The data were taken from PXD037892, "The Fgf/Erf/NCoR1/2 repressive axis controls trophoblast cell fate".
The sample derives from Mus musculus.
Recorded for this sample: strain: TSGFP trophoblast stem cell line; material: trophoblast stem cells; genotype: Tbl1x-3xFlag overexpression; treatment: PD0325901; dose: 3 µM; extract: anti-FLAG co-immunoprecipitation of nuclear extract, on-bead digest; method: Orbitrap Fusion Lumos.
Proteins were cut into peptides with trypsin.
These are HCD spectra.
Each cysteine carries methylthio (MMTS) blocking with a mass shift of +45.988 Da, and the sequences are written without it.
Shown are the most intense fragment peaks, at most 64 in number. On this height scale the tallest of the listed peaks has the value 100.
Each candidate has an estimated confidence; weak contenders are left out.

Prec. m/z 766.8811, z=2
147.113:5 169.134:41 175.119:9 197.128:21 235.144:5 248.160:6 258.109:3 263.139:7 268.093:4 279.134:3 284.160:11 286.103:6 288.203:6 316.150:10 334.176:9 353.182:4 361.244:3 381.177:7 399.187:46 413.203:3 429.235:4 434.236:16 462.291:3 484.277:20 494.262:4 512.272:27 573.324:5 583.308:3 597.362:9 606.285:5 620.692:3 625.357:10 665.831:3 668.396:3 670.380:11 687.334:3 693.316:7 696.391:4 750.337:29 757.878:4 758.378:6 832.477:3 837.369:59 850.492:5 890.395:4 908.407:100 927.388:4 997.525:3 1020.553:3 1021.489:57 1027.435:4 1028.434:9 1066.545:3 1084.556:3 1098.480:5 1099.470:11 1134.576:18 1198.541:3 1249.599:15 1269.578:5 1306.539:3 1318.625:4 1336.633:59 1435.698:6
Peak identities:
* 908.407 = y10
* 837.369 = y9
* 1336.633 = y14
* 1021.489 = y11
* 399.187 = b4
* 169.134 = a2
* 750.337 = y8
* 512.272 = b5
* 197.128 = b2
* 484.277 = a5
* 1134.576 = y12
* 434.236 = y4
* 1249.599 = y13
* 284.160 = b3
* 316.150 = internal SDL
* 625.357 = b6
* 597.362 = a6
* 175.119 = y1
* 693.316 = y7
* 381.177 = b4-18
* 758.378 = parent-18(2+) iso1
* 1435.698 = y15
* 606.285 = y6
* 890.395 = y10-18
* 757.878 = parent-18(2+)
* 696.391 = b7
* 494.262 = b5-18
* 429.235 = internal SDLL
* 1318.625 = y14-18
* 668.396 = a7
Plausible peptides: {"PVSDLLASGSGDSTAR": "secure"}
Mods: none | Chemical formula: C62H105N19O26 | Bond coverage: 12 of 15 | Measured neutral mass: 1531.748 Da | Residues the ladder does not order: G11-D12, S13-A15